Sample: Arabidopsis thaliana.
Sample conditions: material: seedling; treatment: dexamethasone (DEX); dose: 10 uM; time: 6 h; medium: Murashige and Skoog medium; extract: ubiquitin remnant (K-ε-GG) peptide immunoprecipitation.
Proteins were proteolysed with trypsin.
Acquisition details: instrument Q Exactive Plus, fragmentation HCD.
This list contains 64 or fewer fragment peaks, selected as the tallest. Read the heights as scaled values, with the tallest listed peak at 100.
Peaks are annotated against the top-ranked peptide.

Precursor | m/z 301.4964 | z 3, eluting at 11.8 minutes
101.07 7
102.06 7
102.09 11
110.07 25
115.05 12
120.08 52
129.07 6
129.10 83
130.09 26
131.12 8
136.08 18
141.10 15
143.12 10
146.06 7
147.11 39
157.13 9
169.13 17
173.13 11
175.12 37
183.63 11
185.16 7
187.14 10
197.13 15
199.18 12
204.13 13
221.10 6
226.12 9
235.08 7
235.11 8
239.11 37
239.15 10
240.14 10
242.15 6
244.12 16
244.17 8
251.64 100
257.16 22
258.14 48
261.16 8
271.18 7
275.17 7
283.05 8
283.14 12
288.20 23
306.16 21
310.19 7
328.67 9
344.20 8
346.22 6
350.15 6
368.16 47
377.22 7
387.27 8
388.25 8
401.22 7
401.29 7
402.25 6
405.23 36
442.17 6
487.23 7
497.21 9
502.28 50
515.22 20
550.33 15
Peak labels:
ion	m/z
y1+ +K	147.11
y2+ +Q	275.17
y3+ +L	388.25
b2+ +TH	239.11
b3+ +E	368.16
b4+ +F	515.22
y1-H2O+	129.10
y1-NH3+	130.09
y2-H2O+	257.16
y2-NH3+	258.14
b2-H2O+	221.10
b3-H2O+	350.15
b4-H2O+	497.21
a4+	487.23
Imm-Q	101.07
Imm-E	102.06
Imm-H	110.07
Imm-F	120.08
Best match: THEFLQK, probability 99%
Modified residues: none
Theoretical neutral mass: 901.4658 Da
Precursor error: +1.8 ppm
Bonds covered: 5 of 6
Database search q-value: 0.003
Observed mass: 901.467 Da